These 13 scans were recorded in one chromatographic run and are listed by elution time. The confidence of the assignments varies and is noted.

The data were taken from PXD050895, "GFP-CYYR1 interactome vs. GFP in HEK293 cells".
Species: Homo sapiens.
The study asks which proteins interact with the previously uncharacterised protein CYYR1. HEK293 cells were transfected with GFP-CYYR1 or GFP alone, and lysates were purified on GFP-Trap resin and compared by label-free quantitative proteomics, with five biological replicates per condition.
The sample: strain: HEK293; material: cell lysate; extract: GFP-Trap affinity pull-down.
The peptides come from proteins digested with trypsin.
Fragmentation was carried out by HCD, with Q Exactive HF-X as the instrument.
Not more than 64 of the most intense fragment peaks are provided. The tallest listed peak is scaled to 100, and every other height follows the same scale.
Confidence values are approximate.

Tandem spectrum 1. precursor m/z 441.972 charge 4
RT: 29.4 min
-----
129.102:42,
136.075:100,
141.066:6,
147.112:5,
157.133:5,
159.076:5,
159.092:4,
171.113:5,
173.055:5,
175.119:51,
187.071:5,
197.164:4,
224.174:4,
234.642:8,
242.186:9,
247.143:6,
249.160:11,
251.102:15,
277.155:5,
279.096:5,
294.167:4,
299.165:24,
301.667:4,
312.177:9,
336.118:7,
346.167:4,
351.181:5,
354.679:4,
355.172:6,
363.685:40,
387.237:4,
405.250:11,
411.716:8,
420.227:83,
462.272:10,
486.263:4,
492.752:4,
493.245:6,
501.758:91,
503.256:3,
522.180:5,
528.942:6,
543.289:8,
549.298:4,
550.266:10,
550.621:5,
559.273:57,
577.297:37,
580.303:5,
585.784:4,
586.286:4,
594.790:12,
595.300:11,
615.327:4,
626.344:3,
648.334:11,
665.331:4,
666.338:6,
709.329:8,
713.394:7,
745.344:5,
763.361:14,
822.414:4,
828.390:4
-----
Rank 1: KLYGDADYLEERHR 0.99
Theoretical neutral mass: 1763.8591 Da; Order not shown by the fragments: K1-L2
Marked peaks: {"136.075": "immonium Y", "159.076": "internal DA-CO", "173.055": "internal GD", "175.119": "y(1)", "187.071": "internal DA", "224.174": "b(2)-H2O", "234.642": "y(3)++", "242.186": "b(2)", "249.160": "internal LY-CO", "251.102": "internal DY-CO", "277.155": "internal LY", "279.096": "internal DY", "294.167": "y(2)-H2O", "299.165": "y(4)++", "312.177": "y(2)", "336.118": "internal YGD", "354.679": "y(5)-H2O++", "355.172": "y(5)-NH3++", "363.685": "y(5)++", "387.237": "b(3)-H2O", "405.250": "b(3)", "411.716": "y(6)-NH3++", "420.227": "y(6)++", "462.272": "b(4)", "492.752": "y(7)-H2O++", "493.245": "y(7)-NH3++", "501.758": "y(7)++", "550.266": "y(8)-H2O++", "559.273": "y(8)++", "577.297": "b(5)", "585.784": "y(9)-H2O++", "586.286": "y(9)-H2O++ isotope", "594.790": "y(9)++", "648.334": "b(6)", "745.344": "b(7)-H2O", "763.361": "b(7)", "822.414": "y(6)-NH3"}

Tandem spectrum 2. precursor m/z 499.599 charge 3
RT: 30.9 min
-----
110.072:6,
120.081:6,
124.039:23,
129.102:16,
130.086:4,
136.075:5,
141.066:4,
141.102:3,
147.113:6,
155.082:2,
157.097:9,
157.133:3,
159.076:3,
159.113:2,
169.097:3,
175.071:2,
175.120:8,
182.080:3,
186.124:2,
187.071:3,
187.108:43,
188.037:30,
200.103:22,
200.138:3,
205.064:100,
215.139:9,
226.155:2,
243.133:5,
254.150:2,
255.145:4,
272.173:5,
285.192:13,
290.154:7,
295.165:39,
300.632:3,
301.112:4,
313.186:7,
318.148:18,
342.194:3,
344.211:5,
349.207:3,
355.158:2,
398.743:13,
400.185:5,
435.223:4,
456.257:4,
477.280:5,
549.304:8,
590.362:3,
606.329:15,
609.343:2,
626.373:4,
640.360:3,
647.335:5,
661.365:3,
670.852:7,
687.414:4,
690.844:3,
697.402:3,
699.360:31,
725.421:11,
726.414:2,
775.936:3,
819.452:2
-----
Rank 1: VGENVSDVAPTRPR 0.99
Theoretical neutral mass: 1495.7743 Da; Order not shown by the fragments: V5-S6, P10-R12
Marked peaks: {"129.102": "a(2)", "157.097": "b(2)", "175.120": "y(1)", "255.145": "y(2)-NH3", "272.173": "y(2)", "301.112": "internal GEN", "349.207": "y(6)++", "398.743": "y(7)++", "400.185": "b(4)", "456.257": "y(8)++", "549.304": "y(10)++", "606.329": "y(11)++", "609.343": "y(5)-NH3", "626.373": "y(5)", "670.852": "y(12)++", "690.844": "y(13)-NH3++", "697.402": "y(6)", "699.360": "y(13)++"}

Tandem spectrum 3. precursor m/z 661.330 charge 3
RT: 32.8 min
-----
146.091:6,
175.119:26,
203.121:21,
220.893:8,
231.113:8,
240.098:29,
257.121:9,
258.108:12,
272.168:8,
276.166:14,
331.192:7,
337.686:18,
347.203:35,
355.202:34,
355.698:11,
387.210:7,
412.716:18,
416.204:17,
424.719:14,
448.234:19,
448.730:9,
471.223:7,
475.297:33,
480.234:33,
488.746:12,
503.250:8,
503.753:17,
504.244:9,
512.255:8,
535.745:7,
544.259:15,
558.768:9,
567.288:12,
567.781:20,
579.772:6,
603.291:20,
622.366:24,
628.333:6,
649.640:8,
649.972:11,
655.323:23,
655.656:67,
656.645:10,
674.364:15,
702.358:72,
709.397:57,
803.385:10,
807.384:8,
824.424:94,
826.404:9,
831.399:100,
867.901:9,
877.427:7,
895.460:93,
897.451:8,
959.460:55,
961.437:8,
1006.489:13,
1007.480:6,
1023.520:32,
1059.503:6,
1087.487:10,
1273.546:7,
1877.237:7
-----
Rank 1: MVRESVEQQADSFKATR 0.99
Theoretical neutral mass: 1980.9687 Da; Order not shown by the fragments: M1-V2, R3-S5
Marked peaks: {"175.119": "y(1)", "203.121": "a(2)", "231.113": "b(2)", "240.098": "internal EQ-H2O", "258.108": "internal EQ", "276.166": "y(2)", "347.203": "y(3)", "355.202": "y(6)++", "412.716": "y(7)++", "416.204": "b(7)++", "448.234": "y(8)++", "471.223": "b(8)-H2O++", "475.297": "y(4)", "480.234": "b(8)++", "503.753": "y(9)-NH3++", "535.745": "b(9)-NH3++", "544.259": "b(9)++", "567.288": "y(10)-H2O++", "567.781": "y(10)-NH3++", "603.291": "b(5)", "622.366": "y(5)", "655.323": "precursor-H2O+++", "655.656": "precursor-NH3+++", "674.364": "a(6)", "702.358": "b(6)", "709.397": "y(6)", "824.424": "y(7)", "831.399": "b(7)", "895.460": "y(8)", "959.460": "b(8)", "1006.489": "y(9)-NH3", "1023.520": "y(9)"}

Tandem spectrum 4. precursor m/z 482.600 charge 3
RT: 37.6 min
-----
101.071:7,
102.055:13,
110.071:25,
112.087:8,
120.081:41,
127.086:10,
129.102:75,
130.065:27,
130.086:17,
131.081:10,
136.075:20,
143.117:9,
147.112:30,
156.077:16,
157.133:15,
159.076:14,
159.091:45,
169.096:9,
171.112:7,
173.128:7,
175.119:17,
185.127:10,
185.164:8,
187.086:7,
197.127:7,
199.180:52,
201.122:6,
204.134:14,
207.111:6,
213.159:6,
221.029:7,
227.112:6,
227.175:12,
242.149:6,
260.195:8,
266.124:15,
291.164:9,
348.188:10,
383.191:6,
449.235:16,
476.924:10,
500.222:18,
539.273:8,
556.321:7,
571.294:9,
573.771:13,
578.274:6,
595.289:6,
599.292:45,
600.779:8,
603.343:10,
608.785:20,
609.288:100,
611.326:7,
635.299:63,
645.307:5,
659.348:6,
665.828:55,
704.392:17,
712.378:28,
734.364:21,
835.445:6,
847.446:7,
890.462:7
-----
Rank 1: KGIAWWTDKNVK 0.90
Theoretical neutral mass: 1444.7827 Da; Order not shown by the fragments: G2-W5, D8-V11
Marked peaks: {"129.102": "y(1)-H2O", "130.086": "y(1)-NH3", "147.112": "y(1)", "159.091": "immonium W", "169.096": "b(2)-NH3", "476.924": "precursor-NH3+++", "556.321": "b(5)", "603.343": "y(5)", "659.348": "y(11)++", "704.392": "y(6)", "890.462": "y(7)"}

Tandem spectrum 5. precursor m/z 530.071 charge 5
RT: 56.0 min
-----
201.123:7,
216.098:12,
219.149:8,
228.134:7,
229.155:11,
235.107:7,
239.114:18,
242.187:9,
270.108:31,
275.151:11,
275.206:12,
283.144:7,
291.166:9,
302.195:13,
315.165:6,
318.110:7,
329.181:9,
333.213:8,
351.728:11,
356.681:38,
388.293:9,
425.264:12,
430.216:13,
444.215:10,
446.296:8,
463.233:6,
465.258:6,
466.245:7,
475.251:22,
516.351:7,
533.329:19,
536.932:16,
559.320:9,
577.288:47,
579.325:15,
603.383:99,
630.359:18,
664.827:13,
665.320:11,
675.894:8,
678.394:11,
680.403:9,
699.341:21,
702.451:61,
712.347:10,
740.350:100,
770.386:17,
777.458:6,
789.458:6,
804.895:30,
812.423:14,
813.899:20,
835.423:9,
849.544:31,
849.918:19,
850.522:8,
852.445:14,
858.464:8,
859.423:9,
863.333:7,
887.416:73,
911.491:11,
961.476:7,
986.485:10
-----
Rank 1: QRHDGAFLIRESESAPGDFSLSVK 0.90
Theoretical neutral mass: 2645.3198 Da; Order not shown by the fragments: Q1-L8, R10-E13, G17-D18, S22-K24
Marked peaks: {"229.155": "y(2)-NH3", "333.213": "y(3)", "446.296": "y(4)", "463.233": "b(8)++", "466.245": "y(9)-H2O++", "475.251": "y(9)++", "533.329": "y(5)", "536.932": "y(15)+++", "680.403": "y(6)", "770.386": "b(13)++", "804.895": "y(15)++", "813.899": "b(14)++", "835.423": "y(8)-NH3", "852.445": "y(8)"}
Likely co-fragmented peptide: SRFWYFVSQLKK [z=3] - y(2) 275.206, y(3) 388.293, y(4) 516.351, b(4) 577.288, y(5) 603.383, y(6) 702.451, b(5) 740.350, b(6) 887.416, b(7) 986.485

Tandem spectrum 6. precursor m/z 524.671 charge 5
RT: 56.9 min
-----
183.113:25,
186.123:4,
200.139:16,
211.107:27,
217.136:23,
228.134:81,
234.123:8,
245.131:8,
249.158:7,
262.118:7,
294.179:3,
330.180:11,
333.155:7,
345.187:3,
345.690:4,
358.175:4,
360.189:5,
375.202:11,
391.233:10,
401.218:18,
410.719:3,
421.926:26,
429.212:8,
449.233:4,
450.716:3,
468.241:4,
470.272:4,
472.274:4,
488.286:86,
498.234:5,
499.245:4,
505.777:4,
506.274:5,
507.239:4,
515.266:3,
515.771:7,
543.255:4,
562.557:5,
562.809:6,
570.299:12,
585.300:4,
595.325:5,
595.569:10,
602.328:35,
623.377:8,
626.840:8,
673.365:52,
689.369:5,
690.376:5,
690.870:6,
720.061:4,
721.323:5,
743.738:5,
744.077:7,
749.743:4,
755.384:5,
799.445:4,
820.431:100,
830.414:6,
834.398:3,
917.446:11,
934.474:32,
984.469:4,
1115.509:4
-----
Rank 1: YLNRFSSELEQIELHNSIRDR 0.90
Theoretical neutral mass: 2618.3201 Da; Order not shown by the fragments: Y1-L9, H15-R21
Marked peaks: {"249.158": "a(2)", "449.233": "y(7)++", "505.777": "y(8)++", "506.274": "y(8)++ isotope", "570.299": "y(9)++", "626.840": "y(10)++", "690.870": "y(11)++", "755.384": "y(12)++"}

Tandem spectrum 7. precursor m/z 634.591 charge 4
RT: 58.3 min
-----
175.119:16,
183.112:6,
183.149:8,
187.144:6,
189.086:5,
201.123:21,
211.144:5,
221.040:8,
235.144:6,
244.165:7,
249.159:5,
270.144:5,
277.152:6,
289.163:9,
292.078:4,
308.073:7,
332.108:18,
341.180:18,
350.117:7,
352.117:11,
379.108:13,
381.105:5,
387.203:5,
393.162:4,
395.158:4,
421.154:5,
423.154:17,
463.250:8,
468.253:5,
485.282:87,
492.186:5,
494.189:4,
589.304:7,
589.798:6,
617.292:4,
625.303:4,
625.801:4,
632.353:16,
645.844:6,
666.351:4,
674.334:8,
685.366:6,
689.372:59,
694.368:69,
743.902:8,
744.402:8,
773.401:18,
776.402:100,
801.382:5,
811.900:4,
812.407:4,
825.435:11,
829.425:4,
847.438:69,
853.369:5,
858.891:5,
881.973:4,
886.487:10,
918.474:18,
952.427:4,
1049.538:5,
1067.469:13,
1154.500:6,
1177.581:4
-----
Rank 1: MKPLM(+15.99)GVIYVPLTDKEKQWSR 0.45; alternatively M(+15.99)KPLMGVIYVPLTDKEKQWSR 0.40
The doubt is over which residue is modified.
Marked peaks (best match): {"175.119": "y(1)", "387.203": "b(7)++", "463.250": "y(11)+++", "589.304": "y(9)++", "645.844": "y(10)++", "674.334": "b(6)", "685.366": "y(11)-H2O++", "689.372": "y(17)+++", "694.368": "y(11)++", "743.902": "y(12)++", "744.402": "y(12)++ isotope", "773.401": "b(7)", "825.435": "y(13)++", "881.973": "y(14)++", "886.487": "b(8)", "1049.538": "b(9)", "1177.581": "y(9)"}

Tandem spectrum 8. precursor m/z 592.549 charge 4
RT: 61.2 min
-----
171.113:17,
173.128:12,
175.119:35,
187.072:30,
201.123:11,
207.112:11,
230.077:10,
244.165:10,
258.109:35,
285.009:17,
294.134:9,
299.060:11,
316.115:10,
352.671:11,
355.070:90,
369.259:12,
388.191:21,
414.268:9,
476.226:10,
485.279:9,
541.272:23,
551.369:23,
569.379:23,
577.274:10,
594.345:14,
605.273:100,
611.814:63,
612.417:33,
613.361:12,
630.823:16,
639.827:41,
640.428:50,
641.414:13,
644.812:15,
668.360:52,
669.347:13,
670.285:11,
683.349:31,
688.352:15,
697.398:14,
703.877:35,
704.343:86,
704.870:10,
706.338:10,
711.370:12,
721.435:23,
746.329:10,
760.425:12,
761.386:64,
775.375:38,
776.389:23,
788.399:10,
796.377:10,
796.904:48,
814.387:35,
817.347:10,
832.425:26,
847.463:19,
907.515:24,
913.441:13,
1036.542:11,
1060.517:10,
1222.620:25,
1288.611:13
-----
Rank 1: RM(+15.99)ATEVAADALGEEWKGYVVR 0.99
Theoretical neutral mass: 2366.1689 Da; Order not shown by the fragments: R1-T4, G12-E13, K16-V20
Marked peaks: {"171.113": "internal VA", "175.119": "y(1)", "187.072": "internal AD", "258.109": "internal AAD", "294.134": "b(5)-H2O++", "316.115": "internal GEE", "352.671": "b(6)++", "388.191": "b(7)++", "476.226": "b(4)", "541.272": "b(5)-CH4SO", "577.274": "a(5)", "605.273": "b(5)", "611.814": "y(10)++", "668.360": "y(11)++", "703.877": "y(12)++", "704.343": "b(6)", "721.435": "y(6)", "761.386": "y(13)++", "775.375": "b(7)", "788.399": "y(14)-NH3++", "796.904": "y(14)++", "832.425": "y(15)++", "907.515": "y(7)", "1036.542": "y(8)", "1222.620": "y(10)"}

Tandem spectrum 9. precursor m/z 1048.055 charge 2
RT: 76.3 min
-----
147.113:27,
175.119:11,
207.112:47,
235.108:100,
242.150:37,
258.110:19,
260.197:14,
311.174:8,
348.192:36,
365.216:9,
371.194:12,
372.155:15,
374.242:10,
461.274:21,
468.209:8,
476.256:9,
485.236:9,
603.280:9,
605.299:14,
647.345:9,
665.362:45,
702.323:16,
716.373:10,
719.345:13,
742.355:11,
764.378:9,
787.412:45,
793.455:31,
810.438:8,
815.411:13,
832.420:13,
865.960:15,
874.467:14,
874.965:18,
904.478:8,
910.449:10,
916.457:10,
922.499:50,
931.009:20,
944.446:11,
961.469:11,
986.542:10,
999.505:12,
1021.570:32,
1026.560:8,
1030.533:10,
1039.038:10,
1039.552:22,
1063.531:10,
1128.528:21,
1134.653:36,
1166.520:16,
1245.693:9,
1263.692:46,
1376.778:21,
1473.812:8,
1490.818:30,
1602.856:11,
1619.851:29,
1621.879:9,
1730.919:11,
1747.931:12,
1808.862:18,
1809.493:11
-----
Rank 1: AYIQENLELVEKGFSNLK 0.99
Theoretical neutral mass: 2094.0997 Da; Order not shown by the fragments: A1-Y2, G13-F14
Marked peaks: {"147.113": "y(1)", "207.112": "a(2)", "235.108": "b(2)", "242.150": "internal IQ", "258.110": "internal QE", "260.197": "y(2)", "348.192": "b(3)", "371.194": "internal IQE", "372.155": "internal QEN", "374.242": "y(3)", "461.274": "y(4)", "476.256": "b(4)", "485.236": "internal IQEN", "605.299": "b(5)", "647.345": "y(6)-H2O", "665.362": "y(6)", "719.345": "b(6)", "793.455": "y(7)", "810.438": "y(14)++", "832.420": "b(7)", "865.960": "y(15)-NH3++", "874.467": "y(15)++", "874.965": "y(15)++ isotope", "904.478": "y(8)-H2O", "922.499": "y(8)", "931.009": "y(16)++", "944.446": "b(8)-NH3", "961.469": "b(8)", "1021.570": "y(9)", "1039.552": "precursor-NH3++", "1134.653": "y(10)", "1245.693": "y(11)-H2O", "1263.692": "y(11)", "1376.778": "y(12)", "1473.812": "y(13)-NH3", "1490.818": "y(13)", "1602.856": "y(14)-NH3", "1619.851": "y(14)", "1730.919": "y(15)-NH3", "1747.931": "y(15)"}

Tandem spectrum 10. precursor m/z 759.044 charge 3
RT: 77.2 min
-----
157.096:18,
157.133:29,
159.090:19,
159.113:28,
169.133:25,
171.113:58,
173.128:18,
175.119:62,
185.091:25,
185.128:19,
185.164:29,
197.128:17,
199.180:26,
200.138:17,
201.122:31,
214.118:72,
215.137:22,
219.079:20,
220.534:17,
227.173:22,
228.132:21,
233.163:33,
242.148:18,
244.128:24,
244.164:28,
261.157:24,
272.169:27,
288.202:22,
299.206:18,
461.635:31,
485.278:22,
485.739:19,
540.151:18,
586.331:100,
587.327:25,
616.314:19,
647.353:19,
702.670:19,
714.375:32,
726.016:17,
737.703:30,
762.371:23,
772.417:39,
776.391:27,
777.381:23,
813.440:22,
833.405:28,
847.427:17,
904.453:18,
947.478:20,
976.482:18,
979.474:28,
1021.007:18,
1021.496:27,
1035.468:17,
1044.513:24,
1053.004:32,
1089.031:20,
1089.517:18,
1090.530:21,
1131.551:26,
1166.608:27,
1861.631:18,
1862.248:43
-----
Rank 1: VAFDELVREM(+15.99)VHADVELMR 0.90
Theoretical neutral mass: 2274.1137 Da; Order not shown by the fragments: D4-V11, V15-M18
Marked peaks: {"171.113": "b(2)", "175.119": "y(1)", "485.739": "y(8)++", "647.353": "y(5)", "726.016": "y(18)+++", "762.371": "y(6)", "833.405": "y(7)", "947.478": "y(16)-CH4SO++", "976.482": "b(17)-H2O++", "979.474": "y(16)++", "1021.007": "y(17)-CH4SO++", "1044.513": "y(17)-NH3++", "1053.004": "y(17)++"}

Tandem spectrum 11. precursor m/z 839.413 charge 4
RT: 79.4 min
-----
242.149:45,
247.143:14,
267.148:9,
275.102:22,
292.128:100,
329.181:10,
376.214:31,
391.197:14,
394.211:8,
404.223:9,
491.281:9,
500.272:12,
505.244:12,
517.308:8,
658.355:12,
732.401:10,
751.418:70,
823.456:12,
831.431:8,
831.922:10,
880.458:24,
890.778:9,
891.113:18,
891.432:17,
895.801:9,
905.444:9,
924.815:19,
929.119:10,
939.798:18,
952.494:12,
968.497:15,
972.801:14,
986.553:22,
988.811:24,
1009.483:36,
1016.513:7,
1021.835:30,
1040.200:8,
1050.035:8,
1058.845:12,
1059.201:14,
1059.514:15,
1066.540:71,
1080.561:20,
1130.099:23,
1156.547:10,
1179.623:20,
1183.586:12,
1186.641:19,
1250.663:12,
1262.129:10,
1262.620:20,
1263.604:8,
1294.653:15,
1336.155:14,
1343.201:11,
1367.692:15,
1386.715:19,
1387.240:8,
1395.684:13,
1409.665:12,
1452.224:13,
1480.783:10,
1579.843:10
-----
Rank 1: YQVFFFGTHETAFLGPKDLFPYEESKEK 0.90
Theoretical neutral mass: 3353.6285 Da; Order not shown by the fragments: Y1-Q2, G7-E10, T11-L19, P21-E24, S25-K28
Marked peaks: {"275.102": "b(2)-NH3", "292.128": "b(2)", "391.197": "b(3)", "394.211": "internal VFF", "491.281": "y(4)", "505.244": "y(8)++", "890.778": "y(23)+++", "891.113": "y(23)+++ isotope", "939.798": "y(24)+++", "988.811": "y(25)+++", "1009.483": "y(8)", "1021.835": "y(26)+++", "1050.035": "y(18)++", "1156.547": "y(9)", "1262.129": "y(22)++", "1262.620": "y(22)++ isotope"}

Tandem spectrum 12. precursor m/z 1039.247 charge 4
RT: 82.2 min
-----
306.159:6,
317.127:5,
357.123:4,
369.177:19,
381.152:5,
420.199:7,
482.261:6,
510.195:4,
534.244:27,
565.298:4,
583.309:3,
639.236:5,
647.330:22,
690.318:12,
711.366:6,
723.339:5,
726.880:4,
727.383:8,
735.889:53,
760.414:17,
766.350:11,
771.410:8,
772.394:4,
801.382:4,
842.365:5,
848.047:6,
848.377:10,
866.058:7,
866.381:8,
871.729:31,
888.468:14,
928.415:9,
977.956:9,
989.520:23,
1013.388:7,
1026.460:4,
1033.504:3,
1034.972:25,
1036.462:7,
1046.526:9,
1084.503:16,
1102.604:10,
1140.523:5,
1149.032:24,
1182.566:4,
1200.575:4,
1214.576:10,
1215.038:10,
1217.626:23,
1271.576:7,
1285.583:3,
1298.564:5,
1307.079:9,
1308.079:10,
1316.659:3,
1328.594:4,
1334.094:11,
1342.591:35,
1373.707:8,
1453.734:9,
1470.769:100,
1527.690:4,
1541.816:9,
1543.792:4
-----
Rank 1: NHEEEMKDLRNVSTGDVNVEMNAAPGVDLTQLLNNMR 0.99
Theoretical neutral mass: 4152.9627 Da; Order not shown by the fragments: N1-E3, M6-D8, L9-D16, M21-N22, G26-V27, M36-R37
Marked peaks: {"306.159": "y(2)", "317.127": "internal MNA", "369.177": "internal PGVD", "381.152": "b(3)", "420.199": "y(3)", "482.261": "internal PGVDL", "510.195": "b(4)", "534.244": "y(4)", "583.309": "internal PGVDLT", "639.236": "b(5)", "647.330": "y(5)", "690.318": "b(18)+++", "723.339": "b(19)+++", "726.880": "y(13)-H2O++", "727.383": "y(13)-NH3++", "735.889": "y(13)++", "760.414": "y(6)", "766.350": "b(20)+++", "771.410": "y(14)++", "848.047": "b(22)+++", "848.377": "b(22)+++ isotope", "871.729": "b(23)+++", "888.468": "y(7)", "928.415": "b(16)++", "977.956": "b(17)++", "989.520": "y(8)", "1013.388": "b(8)", "1026.460": "b(18)-NH3++", "1034.972": "b(18)++", "1084.503": "b(19)++", "1102.604": "y(9)", "1140.523": "b(20)-NH3++", "1149.032": "b(20)++", "1217.626": "y(10)", "1271.576": "b(22)++", "1298.564": "b(23)-NH3++", "1307.079": "b(23)++", "1334.094": "b(24)-NH3++", "1342.591": "b(24)++", "1373.707": "y(12)", "1453.734": "y(13)-NH3", "1470.769": "y(13)", "1541.816": "y(14)"}

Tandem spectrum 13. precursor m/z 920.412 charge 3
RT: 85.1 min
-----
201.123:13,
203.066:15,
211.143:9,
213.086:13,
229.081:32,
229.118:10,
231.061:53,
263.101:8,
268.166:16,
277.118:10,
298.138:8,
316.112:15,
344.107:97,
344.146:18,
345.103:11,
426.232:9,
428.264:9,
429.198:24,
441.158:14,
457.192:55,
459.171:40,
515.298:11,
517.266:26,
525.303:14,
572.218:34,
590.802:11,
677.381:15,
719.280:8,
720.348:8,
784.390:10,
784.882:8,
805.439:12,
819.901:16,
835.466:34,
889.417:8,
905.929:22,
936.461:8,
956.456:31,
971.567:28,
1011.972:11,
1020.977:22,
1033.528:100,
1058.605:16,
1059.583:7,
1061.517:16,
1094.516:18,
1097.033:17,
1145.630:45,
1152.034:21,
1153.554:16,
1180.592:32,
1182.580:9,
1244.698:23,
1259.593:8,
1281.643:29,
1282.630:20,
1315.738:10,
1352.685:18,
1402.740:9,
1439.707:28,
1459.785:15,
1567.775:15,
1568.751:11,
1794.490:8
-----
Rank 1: (+42.01)-ADDLDFETGDAGASATFPMQCSALRK 0.99
Theoretical neutral mass: 2758.2214 Da; Order not shown by the fragments: A1-D2, G9-D10, G12-A13, C21-K26
Marked peaks: {"201.123": "internal DL-CO", "203.066": "internal DD-CO", "229.081": "b(2)", "229.118": "internal DL", "231.061": "internal DD", "263.101": "internal DF", "277.118": "internal FE", "316.112": "a(3)", "344.107": "b(3)", "344.146": "internal DDL", "429.198": "a(4)", "457.192": "b(4)", "459.171": "internal DDLD", "517.266": "y(9)++", "572.218": "b(5)", "590.802": "y(10)++", "677.381": "y(6)", "719.280": "b(6)", "720.348": "y(13)++", "784.390": "y(15)++", "805.439": "y(7)", "819.901": "y(16)++", "905.929": "y(18)++", "936.461": "y(8)", "956.456": "y(19)++", "1011.972": "y(20)-H2O++", "1020.977": "y(20)++", "1033.528": "y(9)", "1094.516": "y(21)++", "1152.034": "y(22)++", "1180.592": "y(10)", "1281.643": "y(11)", "1352.685": "y(12)", "1439.707": "y(13)", "1567.775": "y(15)"}
Likely co-fragmented peptide: GLPLGSAVSSPVLFSPVGR [z=2] - b(3) 268.166, y(4) 428.264, b(6) 525.303, y(9) 971.567, y(10) 1058.605, y(11) 1145.630, y(12) 1244.698, y(13) 1315.738, y(15) 1459.785